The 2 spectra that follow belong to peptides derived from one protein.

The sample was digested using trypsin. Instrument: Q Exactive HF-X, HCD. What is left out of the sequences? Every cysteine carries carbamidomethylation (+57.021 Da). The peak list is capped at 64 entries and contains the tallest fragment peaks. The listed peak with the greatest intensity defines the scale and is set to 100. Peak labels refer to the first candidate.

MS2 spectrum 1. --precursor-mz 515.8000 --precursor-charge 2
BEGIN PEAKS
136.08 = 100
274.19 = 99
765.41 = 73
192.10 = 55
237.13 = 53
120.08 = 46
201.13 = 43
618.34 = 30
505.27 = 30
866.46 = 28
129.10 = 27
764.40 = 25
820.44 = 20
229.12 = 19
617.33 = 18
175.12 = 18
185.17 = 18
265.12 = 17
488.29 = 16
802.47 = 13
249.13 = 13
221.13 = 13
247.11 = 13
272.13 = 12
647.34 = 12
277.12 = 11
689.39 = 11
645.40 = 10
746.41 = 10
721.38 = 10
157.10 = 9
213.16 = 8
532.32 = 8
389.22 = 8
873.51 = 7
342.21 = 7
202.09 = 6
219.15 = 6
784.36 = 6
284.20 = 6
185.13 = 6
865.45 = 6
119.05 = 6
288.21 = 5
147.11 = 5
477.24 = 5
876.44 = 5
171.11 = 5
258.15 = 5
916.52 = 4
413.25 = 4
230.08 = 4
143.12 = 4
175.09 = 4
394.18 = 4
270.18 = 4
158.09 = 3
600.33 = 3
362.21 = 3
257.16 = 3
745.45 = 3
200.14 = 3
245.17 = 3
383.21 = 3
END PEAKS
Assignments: {"y1-H2O+": 129.10, "y1+": 147.11, "a2+": 201.13, "b2+": 229.12, "b3+": 342.21, "b4+": 413.25, "y5+": 505.27, "y7+": 689.39, "y8+": 802.47}
Possible sequences:
1. DILAIPSSSK: secure, 98%
Likely also present: YTFEVDVR/2 at m/z 514.76, with y1+ 175.12, b2+ 265.12, y2+ 274.19, y3+ 389.22, y4+ 488.29, y5+ 617.33, y6+ 764.40, y7+ 865.45

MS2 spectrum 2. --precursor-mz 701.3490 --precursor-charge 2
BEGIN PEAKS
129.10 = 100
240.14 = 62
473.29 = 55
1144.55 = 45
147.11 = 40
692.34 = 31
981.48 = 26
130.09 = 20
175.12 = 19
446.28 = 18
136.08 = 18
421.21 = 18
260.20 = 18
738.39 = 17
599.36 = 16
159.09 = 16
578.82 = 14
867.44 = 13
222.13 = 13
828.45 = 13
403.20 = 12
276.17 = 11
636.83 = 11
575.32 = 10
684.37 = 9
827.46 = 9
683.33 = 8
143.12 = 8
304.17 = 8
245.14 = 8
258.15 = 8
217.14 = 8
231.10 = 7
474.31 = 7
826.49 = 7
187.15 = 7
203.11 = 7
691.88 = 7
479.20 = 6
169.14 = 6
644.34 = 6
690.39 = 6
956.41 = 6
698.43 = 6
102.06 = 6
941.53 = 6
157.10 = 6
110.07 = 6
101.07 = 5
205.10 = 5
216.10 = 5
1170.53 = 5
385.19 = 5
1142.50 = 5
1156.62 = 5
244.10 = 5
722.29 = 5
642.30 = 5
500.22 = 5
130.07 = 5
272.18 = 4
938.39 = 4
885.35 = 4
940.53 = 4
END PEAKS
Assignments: {"a1+": 102.06, "y1-H2O+": 129.10, "y1-NH3+": 130.09, "imm(Y)": 136.08, "y1+": 147.11, "imm(W)": 159.09, "internal NE-CO": 216.10, "b2-H2O+": 240.14, "internal NE": 244.10, "b2+": 258.15, "y2+": 260.20, "b3-H2O+": 403.20, "b3+": 421.21, "y3+": 446.28, "internal YEW": 479.20, "y4+": 575.32, "y9++": 636.83, "prec-H2O++": 692.34, "y5+": 738.39, "y6+": 867.44, "b7-H2O+": 938.39, "b7+": 956.41, "y7+": 981.48, "b8+": 1142.50, "y8+": 1144.55}
Possible sequences:
1. EKYNEYEWIK: secure, 99%

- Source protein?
  RNA polymerase factor sigma-54 (rpoN, A0AAW9K617, Carnobacterium maltaromaticum).

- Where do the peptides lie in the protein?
  EKYNEYEWIK (290-299), DILAIPSSSK (437-446).

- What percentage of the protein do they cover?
  20 of its 451 residues (4%).